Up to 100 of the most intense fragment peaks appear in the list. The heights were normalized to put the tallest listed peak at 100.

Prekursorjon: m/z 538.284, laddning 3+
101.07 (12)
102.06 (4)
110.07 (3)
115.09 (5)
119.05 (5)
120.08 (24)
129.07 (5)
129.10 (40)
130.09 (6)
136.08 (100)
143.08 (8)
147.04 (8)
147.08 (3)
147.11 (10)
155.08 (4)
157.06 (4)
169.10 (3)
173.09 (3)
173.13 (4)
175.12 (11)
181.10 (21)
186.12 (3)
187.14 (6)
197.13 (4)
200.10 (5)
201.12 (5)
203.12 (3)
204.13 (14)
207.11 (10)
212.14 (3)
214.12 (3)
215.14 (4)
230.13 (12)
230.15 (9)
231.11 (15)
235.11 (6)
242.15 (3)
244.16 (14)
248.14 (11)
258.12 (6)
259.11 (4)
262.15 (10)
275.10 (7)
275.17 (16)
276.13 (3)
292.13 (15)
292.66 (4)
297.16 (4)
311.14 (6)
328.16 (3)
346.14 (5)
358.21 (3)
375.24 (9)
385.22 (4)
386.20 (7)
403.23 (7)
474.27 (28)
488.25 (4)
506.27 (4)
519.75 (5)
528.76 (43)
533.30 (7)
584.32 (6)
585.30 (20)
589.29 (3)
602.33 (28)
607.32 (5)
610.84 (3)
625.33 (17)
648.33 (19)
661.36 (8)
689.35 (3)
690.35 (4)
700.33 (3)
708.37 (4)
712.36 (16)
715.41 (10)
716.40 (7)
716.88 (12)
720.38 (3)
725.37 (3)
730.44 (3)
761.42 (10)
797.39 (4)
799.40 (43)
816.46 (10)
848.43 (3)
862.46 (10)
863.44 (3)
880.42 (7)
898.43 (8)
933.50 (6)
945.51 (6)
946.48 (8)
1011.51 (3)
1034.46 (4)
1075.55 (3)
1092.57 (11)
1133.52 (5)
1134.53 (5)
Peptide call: YQTKFETLQAQAGK
Confidence: confident, 99%
Modifications: none
Elemental formula: C72H113N19O23
Calculated mass: 1611.8257 Da
Matched intensity: 50%
Bond coverage: 12 of 13
Explained peaks: 147.11 y1+, 204.13 y2+, 275.17 y3+, 403.23 y4+, 474.27 y5+, 602.33 y6+, 715.41 y7+, 358.21 y7++, 816.46 y8+, 945.51 y9+, 1092.57 y10+, 610.84 y11++, 661.36 y12++, 292.13 b2+, 797.39 b6+, 898.43 b7+, 1011.51 b8+, 129.10 y1-H2O+, 130.09 y1-NH3+, 186.12 y2-H2O+, 385.22 y4-H2O+, 386.20 y4-NH3+, 585.30 y6-NH3+, 1075.55 y10-NH3+, 716.88 y13-NH3++, 275.10 b2-NH3+, 880.42 b7-H2O+, 129.07 int AG, 187.14 int TL-CO, 197.13 int TL-H2O, 200.10 int QA, 212.14 int TK-H2O, 215.14 int TL, 230.15 int TK, 242.15 int LQ, 328.16 int QAQ, 101.07 immonium Q, 102.06 immonium E, 120.08 immonium F, 136.08 immonium Y

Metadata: The biological source of the sample is Homo sapiens. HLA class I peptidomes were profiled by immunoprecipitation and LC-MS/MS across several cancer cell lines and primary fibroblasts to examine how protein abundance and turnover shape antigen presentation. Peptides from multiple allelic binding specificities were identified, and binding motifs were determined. Recorded for this sample: strain: HCC1937; material: cells; extract: HLA class I bound peptides (immunoprecipitation); method: Q Exactive. Fragmentation mode: HCD.